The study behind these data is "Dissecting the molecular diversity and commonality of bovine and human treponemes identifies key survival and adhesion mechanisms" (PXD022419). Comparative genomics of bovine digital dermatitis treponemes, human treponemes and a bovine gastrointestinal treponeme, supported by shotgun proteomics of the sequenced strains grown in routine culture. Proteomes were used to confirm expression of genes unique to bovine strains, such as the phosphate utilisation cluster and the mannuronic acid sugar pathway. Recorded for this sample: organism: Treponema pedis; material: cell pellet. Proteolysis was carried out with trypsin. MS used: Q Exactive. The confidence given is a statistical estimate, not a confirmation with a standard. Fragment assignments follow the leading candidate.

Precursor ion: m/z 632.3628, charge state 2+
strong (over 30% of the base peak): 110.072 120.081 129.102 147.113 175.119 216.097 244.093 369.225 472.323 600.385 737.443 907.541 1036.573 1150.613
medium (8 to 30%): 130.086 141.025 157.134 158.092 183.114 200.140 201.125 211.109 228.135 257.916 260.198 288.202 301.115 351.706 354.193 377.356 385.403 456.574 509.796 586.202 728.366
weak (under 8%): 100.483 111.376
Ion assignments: immonium H (110.072); y1-NH3 (158.092); y1 (175.119); a2 (200.140); b2-NH3 (211.109); internal NE-CO (216.097); b2 (228.135); internal NE (244.093); y2 (288.202); internal NEG (301.115); y6++ (369.225); y4 (472.323); y9-H2O++ (509.796); y5 (600.385); y6 (737.443); y8 (907.541); y9 (1036.573); y10 (1150.613)
What it could be:
* INEGLHQALLR | almost certain
Chemical formula: C55H94N18O16
Error: +1.2 ppm
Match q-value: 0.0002
From protein: Hexokinase (TPE_0072, S5ZRE2)
Position in protein: 161-171
Neutral mass: 1262.711 Da
Residues whose order the peaks leave open: G4-L5, A8-L9